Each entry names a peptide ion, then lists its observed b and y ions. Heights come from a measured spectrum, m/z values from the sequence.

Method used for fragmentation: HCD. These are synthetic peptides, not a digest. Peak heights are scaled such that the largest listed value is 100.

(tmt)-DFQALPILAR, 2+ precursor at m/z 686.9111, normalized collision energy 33
175.119=100 (y(1)), 246.156=13 (y(2)), 345.197=95 (b(1)), 359.240=9 (y(3)), 472.324=2 (y(4))
492.266=27 (b(2)), 569.377=42 (y(5)), 620.324=34 (b(3)), 682.461=15 (y(6)), 691.361=68 (b(4))
753.498=22 (y(7)), 804.445=83 (b(5)), 881.557=14 (y(8)), 901.498=3 (b(6)), 1014.582=14 (b(7))
1028.625=26 (y(9)), 1127.666=6 (b(8)), 1198.703=7 (b(9))

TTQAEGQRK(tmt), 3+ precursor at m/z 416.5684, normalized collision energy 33
203.103=9 (b(2)), 266.692=2 (y(2)^2), 359.232=24 (y(4)^2), 376.276=6 (y(1)), 423.753=17 (y(5)^2)
459.272=74 (y(6)^2), 523.301=100 (y(7)^2), 573.825=26 (y(8)^2)

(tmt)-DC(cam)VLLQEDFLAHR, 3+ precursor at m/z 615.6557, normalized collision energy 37
175.119=27 (y(1)), 312.178=9 (y(2)), 322.187=3 (y(5)^2), 345.197=6 (b(1)), 379.701=1 (y(6)^2)
383.215=21 (y(3)), 496.299=18 (y(4)), 505.228=47 (b(2)), 604.296=100 (b(3)), 643.367=38 (y(5))
717.380=98 (b(4)), 758.394=28 (y(6)), 830.464=30 (b(5)), 887.437=32 (y(7)), 958.523=5 (b(6))
1015.496=27 (y(8)), 1128.580=10 (y(9)), 1202.592=4 (b(8))

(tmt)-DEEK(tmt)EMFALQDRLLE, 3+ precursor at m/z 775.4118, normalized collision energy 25
148.060=2 (y(1)), 261.145=4 (y(2)), 345.197=10 (b(1)), 474.240=5 (b(2)), 480.774=4 (b(4)^2)
530.330=22 (y(4)), 545.295=18 (b(5)^2), 603.282=5 (b(3)), 610.815=16 (b(6)^2), 645.357=4 (y(5))
684.349=13 (b(7)^2), 719.868=18 (b(8)^2), 773.415=4 (y(6)), 776.410=100 (b(9)^2), 840.439=6 (b(10)^2)
861.477=11 (y(12)^2), 886.499=2 (y(7)), 897.953=32 (b(11)^2), 925.998=5 (y(13)^2), 957.536=3 (y(8))
990.519=9 (y(14)^2), 1104.605=3 (y(9))

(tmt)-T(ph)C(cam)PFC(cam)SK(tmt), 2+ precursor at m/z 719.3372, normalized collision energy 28
376.276=19 (y(1)), 411.184=100 (b(1)), 434.233=8 (y(5)^2), 463.308=18 (y(2)), 514.249=5 (y(6)^2)
571.215=32 (b(2)), 623.338=19 (y(3)), 770.407=6 (y(4)), 815.336=6 (b(4)), 867.460=82 (y(5))
975.367=3 (b(5)), 1027.490=78 (y(6))

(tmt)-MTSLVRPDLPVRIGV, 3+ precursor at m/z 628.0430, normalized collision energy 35
118.086=2 (y(1)), 175.108=5 (y(2)), 288.192=2 (y(3)), 320.711=1 (y(6)^2), 361.211=5 (b(1))
444.293=1 (y(4)), 459.276=30 (b(6)^2), 462.258=2 (b(2)), 483.293=2 (y(9)^2), 543.361=2 (y(5))
549.290=9 (b(3)), 561.343=2 (y(10)^2), 565.315=100 (b(8)^2), 621.858=30 (b(9)^2), 640.414=21 (y(6))
662.374=21 (b(4)), 670.384=2 (b(10)^2), 710.935=2 (y(13)^2), 719.918=7 (b(11)^2), 753.498=48 (y(7))
761.443=15 (b(5)), 854.511=2 (b(13)^2), 868.525=2 (y(8)), 965.578=19 (y(9))

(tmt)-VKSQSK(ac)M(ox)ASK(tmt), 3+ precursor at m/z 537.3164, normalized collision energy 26
336.716=6 (b(4)^2), 341.194=24 (y(4)^2), 376.276=48 (y(1)), 426.247=44 (y(5)^2), 457.334=27 (b(2))
463.308=88 (y(2)), 465.285=47 (b(6)^2), 469.763=35 (y(6)^2), 533.792=7 (y(7)^2), 534.345=100 (y(3))
538.802=55 (b(7)^2), 544.366=14 (b(3)), 574.321=33 (b(8)^2), 577.308=12 (y(8)^2), 617.837=8 (b(9)^2)
672.424=39 (b(4)), 681.380=78 (y(4)), 759.456=25 (b(5)), 851.486=9 (y(5)), 929.562=13 (b(6))

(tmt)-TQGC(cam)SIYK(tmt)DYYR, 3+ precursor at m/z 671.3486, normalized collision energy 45
175.119=100 (y(1)), 331.218=31 (b(1)), 338.182=15 (y(2)), 459.276=24 (b(2)), 501.246=89 (y(3))
516.298=22 (b(3)), 616.273=13 (y(4)), 676.329=26 (b(4)), 698.887=3 (b(8)^2), 756.400=9 (b(9)^2)
763.361=38 (b(5)), 841.414=2 (y(11)^2), 876.445=14 (b(6)), 973.530=4 (y(5)), 1039.508=7 (b(7))
1136.594=7 (y(6)), 1336.710=4 (y(8))

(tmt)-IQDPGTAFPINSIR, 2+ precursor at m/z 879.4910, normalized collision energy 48
175.119=69 (y(1)), 288.203=11 (y(2)), 343.254=71 (b(1)), 375.235=11 (y(3)), 471.313=38 (b(2))
489.278=7 (y(4)), 586.340=100 (b(3)), 602.362=1 (y(5)), 683.393=4 (b(4)), 699.415=11 (y(6))
740.414=9 (b(5)), 841.462=9 (b(6)), 846.483=2 (y(7)), 912.499=8 (b(7)), 917.520=2 (y(8))
1059.567=2 (b(8)), 1075.589=1 (y(10)), 1156.620=1 (b(9)), 1172.642=14 (y(11))

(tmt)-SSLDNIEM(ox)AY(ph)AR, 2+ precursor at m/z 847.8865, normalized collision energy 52
175.119=86 (y(1)), 246.156=19 (y(2)), 317.202=50 (b(1)), 404.234=57 (b(2)), 489.186=8 (y(3))
517.318=23 (b(3)), 560.223=14 (y(4)), 632.345=100 (b(4)), 746.388=57 (b(5)), 859.472=7 (b(6))
988.515=3 (b(7))